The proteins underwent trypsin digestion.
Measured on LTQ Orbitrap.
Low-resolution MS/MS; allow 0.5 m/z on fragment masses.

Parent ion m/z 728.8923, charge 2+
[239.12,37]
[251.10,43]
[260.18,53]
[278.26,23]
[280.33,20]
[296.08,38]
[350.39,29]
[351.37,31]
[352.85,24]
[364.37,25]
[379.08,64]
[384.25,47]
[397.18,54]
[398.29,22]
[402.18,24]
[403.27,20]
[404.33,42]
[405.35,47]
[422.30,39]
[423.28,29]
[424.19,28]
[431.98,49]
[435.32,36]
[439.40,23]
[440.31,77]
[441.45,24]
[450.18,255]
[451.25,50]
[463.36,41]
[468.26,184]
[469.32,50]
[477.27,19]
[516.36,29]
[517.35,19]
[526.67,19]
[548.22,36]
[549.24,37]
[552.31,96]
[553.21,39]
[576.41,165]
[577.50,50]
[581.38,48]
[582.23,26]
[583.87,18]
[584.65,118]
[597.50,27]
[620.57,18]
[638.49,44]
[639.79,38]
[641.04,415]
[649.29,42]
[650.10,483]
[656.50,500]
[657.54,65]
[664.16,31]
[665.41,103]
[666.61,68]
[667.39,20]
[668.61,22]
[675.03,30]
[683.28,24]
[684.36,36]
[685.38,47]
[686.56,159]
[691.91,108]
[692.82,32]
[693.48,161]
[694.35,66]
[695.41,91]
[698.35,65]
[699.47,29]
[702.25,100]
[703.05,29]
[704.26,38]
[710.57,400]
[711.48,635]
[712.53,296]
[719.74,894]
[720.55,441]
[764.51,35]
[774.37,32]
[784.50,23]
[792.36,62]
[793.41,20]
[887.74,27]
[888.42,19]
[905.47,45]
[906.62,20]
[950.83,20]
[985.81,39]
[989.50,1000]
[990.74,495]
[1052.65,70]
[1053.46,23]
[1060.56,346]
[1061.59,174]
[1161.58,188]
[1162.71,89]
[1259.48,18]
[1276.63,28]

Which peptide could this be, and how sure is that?
1. ASHTAPQVLFSHR[+6.0201]: 99%

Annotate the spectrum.
- y3, 405.35
- y4, 552.31
- y5, 665.41
- y8, 989.50
- y9, 1060.56
- y10, 1161.58
- y11^2+, 650.10
- b3, 296.08
- b4, 397.18
- b5, 468.26
- b8, 792.36
- b9, 905.47
- b10, 1052.65
- b12, 1276.63
- y11-H2O^2+, 641.04
- b3-H2O, 278.26
- b5-H2O, 450.18
- b8-H2O, 774.37
- b9-NH3, 888.42
- a5, 440.31
- b7 or y12^2+, 693.48
- parent-H2O^2+, 719.74
- b5-H2O isotope, 451.25
- b5 isotope, 469.32
- y4 isotope, 553.21
- b8 isotope, 793.41
- b9 isotope, 906.62
- b10 isotope, 1053.46
- y9 isotope, 1061.59
- y10 isotope, 1162.71